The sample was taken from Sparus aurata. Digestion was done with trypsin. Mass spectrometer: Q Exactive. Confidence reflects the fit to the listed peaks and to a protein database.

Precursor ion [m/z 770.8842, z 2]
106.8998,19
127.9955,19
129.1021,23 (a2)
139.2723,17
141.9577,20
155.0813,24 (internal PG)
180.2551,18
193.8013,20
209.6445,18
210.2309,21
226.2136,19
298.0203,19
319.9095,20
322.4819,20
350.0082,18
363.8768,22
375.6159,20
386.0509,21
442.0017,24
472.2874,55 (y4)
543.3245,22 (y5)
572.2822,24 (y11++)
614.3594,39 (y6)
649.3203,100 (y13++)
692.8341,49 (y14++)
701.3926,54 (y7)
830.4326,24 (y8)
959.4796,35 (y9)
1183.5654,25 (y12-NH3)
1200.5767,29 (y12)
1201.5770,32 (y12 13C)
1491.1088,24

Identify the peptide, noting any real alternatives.
GVSPGPSEESAAPVTR
Confidence: 0.99

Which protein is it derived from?
AT hook containing transcription factor 1 (ahctf1, A0A671UV45), residues 2537 to 2552.

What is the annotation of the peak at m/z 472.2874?
The peak at m/z 472.2874 comes from y4, that is, the last 4 residues (PVTR), charge 1+.